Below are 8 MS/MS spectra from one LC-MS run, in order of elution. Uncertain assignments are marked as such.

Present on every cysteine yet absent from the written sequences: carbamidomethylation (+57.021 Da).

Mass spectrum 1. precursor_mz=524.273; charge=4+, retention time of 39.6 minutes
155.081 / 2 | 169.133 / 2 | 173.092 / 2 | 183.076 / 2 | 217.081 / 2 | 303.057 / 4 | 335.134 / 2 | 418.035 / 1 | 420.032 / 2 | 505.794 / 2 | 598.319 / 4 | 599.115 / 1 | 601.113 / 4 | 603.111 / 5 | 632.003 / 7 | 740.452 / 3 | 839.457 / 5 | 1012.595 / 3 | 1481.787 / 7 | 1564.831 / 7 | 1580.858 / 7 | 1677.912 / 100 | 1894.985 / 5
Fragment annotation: y6 740.452, y12 1481.787, y13 +V 1580.858, y14 +P 1677.912, y14^2 839.457, y15^3 +D 598.319, y16^3 +T 632.003, b2-H2O 183.076, a2 173.092, TD internal 217.081
Likeliest peptide: EATDPVEQRAQEAPRRQL (90%)
Intensity explained: 78% | Protein: Cholecystokinin (Cck, P09240) | Residues: 27-44 | Order taken from the database: E1-A2, E7-E12, A13-L18

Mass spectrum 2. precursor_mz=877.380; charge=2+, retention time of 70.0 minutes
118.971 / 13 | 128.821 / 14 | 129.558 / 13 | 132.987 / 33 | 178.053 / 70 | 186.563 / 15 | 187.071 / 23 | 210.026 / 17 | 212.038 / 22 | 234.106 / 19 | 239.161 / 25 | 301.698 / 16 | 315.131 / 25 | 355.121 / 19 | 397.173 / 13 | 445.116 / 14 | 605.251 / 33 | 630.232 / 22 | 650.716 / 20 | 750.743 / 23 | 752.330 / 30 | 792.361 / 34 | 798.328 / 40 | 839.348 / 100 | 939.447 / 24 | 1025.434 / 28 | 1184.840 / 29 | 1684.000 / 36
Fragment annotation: y3 +GSA 234.106, y7 605.251, y8 +F 752.330, y9 +S 839.348, y11 +SV 1025.434, b2 +GE 187.071, b6 630.232, b8-H2O 798.328
Likeliest peptide: GEEDQAVSVSFGGQEGSA (90%)
Intensity explained: 38% | Protein: Alpha-defensin 22 (Defa22, Q8C1N8) | Residues: 36-53 | Order taken from the database: G1-E2, E3-A6, S8-V9, G12-E15, G16-A18

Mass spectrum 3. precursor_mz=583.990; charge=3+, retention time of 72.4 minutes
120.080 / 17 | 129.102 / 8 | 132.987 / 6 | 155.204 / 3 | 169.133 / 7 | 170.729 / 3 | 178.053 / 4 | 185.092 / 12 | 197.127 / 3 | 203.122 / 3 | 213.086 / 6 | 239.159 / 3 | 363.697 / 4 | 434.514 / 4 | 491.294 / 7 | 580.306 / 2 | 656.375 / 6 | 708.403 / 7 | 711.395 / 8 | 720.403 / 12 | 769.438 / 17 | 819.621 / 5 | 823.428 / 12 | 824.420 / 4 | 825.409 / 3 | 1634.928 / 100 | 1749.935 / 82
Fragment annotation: y4 580.306, y5 +K 708.403, y6 +D 823.428, y12^2 769.438, y13 +P 1634.928, b2 +DP 213.086, y11-NH3^2 711.395, a2 185.092, PV-CO internal 169.133, PV internal 197.127, Imm-F 120.080
Likeliest peptide: DPVQKLFVDKIREY (90%)
Intensity explained: 55% | Order taken from the database: V3-V8, I11-Y14

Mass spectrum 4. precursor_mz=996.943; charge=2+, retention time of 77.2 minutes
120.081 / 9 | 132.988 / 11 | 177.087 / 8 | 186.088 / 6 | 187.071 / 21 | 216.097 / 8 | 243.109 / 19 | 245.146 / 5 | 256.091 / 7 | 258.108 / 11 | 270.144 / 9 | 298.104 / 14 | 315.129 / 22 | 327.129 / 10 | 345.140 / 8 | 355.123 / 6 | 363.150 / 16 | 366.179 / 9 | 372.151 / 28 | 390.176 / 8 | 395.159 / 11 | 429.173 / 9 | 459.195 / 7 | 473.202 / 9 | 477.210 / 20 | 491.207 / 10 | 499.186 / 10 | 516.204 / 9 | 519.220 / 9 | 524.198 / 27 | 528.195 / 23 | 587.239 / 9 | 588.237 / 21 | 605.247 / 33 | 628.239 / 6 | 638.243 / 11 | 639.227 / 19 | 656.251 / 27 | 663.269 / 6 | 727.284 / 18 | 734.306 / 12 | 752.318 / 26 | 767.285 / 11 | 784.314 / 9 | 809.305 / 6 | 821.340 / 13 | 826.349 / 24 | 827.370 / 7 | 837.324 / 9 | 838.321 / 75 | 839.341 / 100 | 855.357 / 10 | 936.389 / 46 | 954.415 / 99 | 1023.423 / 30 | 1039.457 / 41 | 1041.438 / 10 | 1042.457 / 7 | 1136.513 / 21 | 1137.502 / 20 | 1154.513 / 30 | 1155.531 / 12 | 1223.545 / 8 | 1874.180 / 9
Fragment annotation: y2 +SA 177.087, y4 +EG 363.150, y5 +Q 491.207, y7 +GG 605.247, y8 +F 752.318, y9 +S 839.341, y11 +SI 1039.457, b6 656.251, b7 +Q 784.314, b8 +A 855.357, b9 +V 954.415, b10 +S 1041.438, b11 +I 1154.513, y3-H2O 216.097, y4-H2O 345.140, y5-H2O 473.202, y7-H2O 587.239, y7-NH3 588.237, y8-H2O 734.306, y9-H2O 821.340, b4-NH3 395.159, b5-NH3 524.198, b6-H2O 638.243, b6-NH3 639.227, b7-NH3 767.285, b8-H2O 837.324, b8-NH3 838.321, b9-H2O 936.389, b10-H2O 1023.423, b11-H2O 1136.513, b11-NH3 1137.502, b12-H2O 1223.545, GQ internal 186.088, GE internal 187.071, GGQ internal 243.109, QE internal 258.108, DQA internal 315.129, GGQE internal 372.151, FGGQ internal 390.176, PGEED internal 528.195, Imm-F 120.081
Likeliest peptide: QPGEEDQAVSISFGGQEGSA (99%)
Intensity explained: 80% | Order taken from the database: Q1-D6, E17-G18, S19-A20

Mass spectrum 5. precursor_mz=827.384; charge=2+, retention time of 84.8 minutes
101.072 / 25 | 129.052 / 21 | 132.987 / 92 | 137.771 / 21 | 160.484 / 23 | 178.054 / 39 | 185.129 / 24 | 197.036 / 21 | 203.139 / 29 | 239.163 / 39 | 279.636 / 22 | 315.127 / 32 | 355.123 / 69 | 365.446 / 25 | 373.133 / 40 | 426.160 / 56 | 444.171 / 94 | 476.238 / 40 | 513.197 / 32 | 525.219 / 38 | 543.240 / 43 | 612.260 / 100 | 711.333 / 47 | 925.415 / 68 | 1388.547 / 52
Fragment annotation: y2 +AL 203.139, y5 +EGS 476.238, y10 925.415, b3 +EDQ 373.133, b4 +A 444.171, b5 +V 543.240, y2-H2O 185.129, b3-H2O 355.123, b4-H2O 426.160, b6-H2O 612.260, b7-H2O 711.333, DQA internal 315.127, Imm-Q 101.072
Likeliest peptide: EDQAVSVSFGGTEGSAL (90%)
Intensity explained: 61% | Order taken from the database: E1-Q3, S6-V7, S8-T12, E13-S15, A16-L17

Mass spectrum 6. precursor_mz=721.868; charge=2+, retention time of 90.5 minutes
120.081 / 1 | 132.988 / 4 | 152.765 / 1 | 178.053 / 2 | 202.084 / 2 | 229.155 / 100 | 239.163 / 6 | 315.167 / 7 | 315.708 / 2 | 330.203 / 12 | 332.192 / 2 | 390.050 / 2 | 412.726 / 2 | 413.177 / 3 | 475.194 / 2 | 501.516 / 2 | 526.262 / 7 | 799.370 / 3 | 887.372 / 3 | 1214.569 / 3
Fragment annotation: y2 +PL 229.155, y3 +T 330.203, b2 +NS 202.084, b3 +L 315.167, b4 +C 475.194, b9 887.372, b12 +ILT 1214.569, PSGGN internal 413.177, PSGGNI internal 526.262
Likeliest peptide: NSLCPSGGNILTPL (90%)
Intensity explained: 84% | Protein: CD81 antigen (Cd81, P35762) | Residues: 172-185 | Order taken from the database: N1-S2, P5-N9, P13-L14

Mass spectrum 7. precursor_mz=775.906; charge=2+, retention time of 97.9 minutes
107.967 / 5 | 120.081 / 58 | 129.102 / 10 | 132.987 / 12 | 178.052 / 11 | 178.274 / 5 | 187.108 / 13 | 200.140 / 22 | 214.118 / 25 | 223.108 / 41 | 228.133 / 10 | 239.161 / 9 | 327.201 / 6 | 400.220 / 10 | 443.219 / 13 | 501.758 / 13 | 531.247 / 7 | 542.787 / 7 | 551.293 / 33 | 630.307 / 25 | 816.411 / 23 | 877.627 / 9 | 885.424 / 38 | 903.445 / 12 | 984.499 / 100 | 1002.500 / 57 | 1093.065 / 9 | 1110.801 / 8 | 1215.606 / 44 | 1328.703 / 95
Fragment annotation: y2 +FG 223.108, b5 531.247, b6 +V 630.307, b8 +SV 816.411, b9 +S 903.445, b10 +V 1002.500, b10^2 501.758, b11^2 +V 551.293, b12 +N 1215.606, b13 +I 1328.703, b9-H2O 885.424, b9-H2O^2 443.219, b10-H2O 984.499, b11-NH3^2 542.787, VS internal 187.108, NI-CO internal 200.140, VN internal 214.118, NI internal 228.133, VNI internal 327.201, SVVN internal 400.220, Imm-F 120.081
Likeliest peptide: DATKDVSVSVVNIFG (99%)
Intensity explained: 89% | Protein: Mucin-13 (Muc13, P19467) | Residues: 342-356 | Order taken from the database: D1-D5, S7-V8, F14-G15

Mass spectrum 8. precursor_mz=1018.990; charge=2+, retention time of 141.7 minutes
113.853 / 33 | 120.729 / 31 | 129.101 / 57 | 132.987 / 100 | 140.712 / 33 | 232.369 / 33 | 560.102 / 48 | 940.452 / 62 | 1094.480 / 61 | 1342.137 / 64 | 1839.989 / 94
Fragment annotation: nothing assigned
Likeliest peptide: none found

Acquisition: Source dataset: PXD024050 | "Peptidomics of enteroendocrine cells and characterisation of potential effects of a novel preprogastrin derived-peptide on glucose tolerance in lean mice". The sample material stems from Mus musculus. Peptidomics of mouse enteroendocrine cells (FACS-purified NeuroD1/YFP-positive cells), gastrointestinal tissue and primary intestinal culture supernatants to identify novel gut-derived peptides. Designs include regional comparison along the gut, basal versus forskolin/IBMX/glucose-stimulated secretion, and lean versus high fat diet-fed mice. Selected candidate peptides were then tested in vivo for effects on glucose tolerance. The peptides were analyzed without enzymatic digestion. The instrument used was Q Exactive.